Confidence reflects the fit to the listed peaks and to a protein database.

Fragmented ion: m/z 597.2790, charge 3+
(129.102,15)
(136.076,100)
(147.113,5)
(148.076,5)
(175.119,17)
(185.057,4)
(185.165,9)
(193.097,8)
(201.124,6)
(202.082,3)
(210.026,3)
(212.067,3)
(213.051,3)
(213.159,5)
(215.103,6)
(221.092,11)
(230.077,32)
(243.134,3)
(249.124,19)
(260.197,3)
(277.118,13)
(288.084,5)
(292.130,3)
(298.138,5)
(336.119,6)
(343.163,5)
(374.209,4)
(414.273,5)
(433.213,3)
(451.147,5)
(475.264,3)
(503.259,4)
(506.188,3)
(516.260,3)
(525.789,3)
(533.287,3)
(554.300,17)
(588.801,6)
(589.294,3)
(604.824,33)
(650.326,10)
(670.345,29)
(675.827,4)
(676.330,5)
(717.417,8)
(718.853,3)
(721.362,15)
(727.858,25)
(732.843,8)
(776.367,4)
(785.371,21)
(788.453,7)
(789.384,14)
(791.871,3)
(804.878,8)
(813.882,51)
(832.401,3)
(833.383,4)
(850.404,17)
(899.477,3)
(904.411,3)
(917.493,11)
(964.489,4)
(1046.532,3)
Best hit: YGDDMTGTTTTLCVRR
Confidence: secure
PTMs: none; Formula: C72H120N22O27S2; Monoisotopic mass: 1788.8135 Da; Mass error: +0.9 ppm; Explained intensity: 53%; Bonds covered: 9 of 15; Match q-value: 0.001; Protein: ferredoxin--NADP(+) reductase (Esi_0112_0005, D8LCX8); Position in protein: 168-183; Organism: Ectocarpus siliculosus; Observed mass: 1788.815 Da
Fragment annotation: 136.08: imm Y, 175.12: y1+, 193.10: a2+, 221.09: b2+, 288.08: GDD internal, 336.12: b3+, 451.15: b4+, 475.26: y8++, 525.79: y9++, 554.30: y10++, 604.82: y11++, 670.35: y12++, 718.85: y13-H2O++, 727.86: y13++, 776.37: y14-H2O++, 785.37: y14++, 804.88: y15-H2O++, 813.88: y15++

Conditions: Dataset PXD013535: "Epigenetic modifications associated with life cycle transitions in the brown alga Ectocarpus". This one is from Ectocarpus siliculosus. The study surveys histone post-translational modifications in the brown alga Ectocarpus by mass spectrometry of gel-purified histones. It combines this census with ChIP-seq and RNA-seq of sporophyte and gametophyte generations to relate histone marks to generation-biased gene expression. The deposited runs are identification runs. Sample details: strain: Ec32; material: histones from isolated nuclei; extract: acid-extracted histones, SDS-PAGE gel band, protease digest. Peptides were produced with trypsin as the protease. Which instrument and fragmentation? Q Exactive HF-X and HCD.